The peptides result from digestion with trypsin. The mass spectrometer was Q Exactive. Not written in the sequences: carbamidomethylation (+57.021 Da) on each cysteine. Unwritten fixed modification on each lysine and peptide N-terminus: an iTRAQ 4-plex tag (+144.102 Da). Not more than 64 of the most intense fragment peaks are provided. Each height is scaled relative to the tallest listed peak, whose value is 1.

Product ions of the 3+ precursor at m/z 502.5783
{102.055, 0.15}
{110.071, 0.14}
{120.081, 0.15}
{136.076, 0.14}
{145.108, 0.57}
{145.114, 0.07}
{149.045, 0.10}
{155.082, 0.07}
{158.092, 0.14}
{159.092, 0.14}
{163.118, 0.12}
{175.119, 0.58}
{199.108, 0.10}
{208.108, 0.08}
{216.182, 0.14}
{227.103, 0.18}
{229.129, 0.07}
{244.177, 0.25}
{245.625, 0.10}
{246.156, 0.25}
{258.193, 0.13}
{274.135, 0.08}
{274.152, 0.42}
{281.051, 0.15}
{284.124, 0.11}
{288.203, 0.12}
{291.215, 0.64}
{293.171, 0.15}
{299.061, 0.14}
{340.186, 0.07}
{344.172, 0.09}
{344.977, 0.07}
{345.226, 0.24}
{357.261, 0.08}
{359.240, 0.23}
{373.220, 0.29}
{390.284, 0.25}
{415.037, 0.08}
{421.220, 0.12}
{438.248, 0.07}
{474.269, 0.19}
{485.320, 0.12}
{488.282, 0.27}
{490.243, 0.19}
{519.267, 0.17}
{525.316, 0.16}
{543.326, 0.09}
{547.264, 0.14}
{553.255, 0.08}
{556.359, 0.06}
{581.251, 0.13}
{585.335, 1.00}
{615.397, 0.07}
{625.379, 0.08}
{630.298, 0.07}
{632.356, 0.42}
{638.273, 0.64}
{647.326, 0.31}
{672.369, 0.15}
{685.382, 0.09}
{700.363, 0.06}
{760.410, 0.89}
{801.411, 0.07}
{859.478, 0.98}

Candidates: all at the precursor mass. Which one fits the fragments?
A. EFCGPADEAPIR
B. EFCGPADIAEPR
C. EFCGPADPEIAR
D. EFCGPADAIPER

The answer is EFCGPADPEIAR, option C.

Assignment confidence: 0.99
Ion assignments: 175.119 is y1, 246.156 is y2, 359.240 is y3, 488.282 is y4, 585.335 is y5, 293.171 is y5++, 700.363 is y6, 274.152 is b1, 421.220 is b2, 581.251 is b3, 638.273 is b4, 158.092 is y1-NH3, 229.129 is y2-NH3, 553.255 is a3, 284.124 is internal PAD, 340.186 is internal PEI, 102.055 is imm E, 120.081 is imm F, 145.108 is tag ion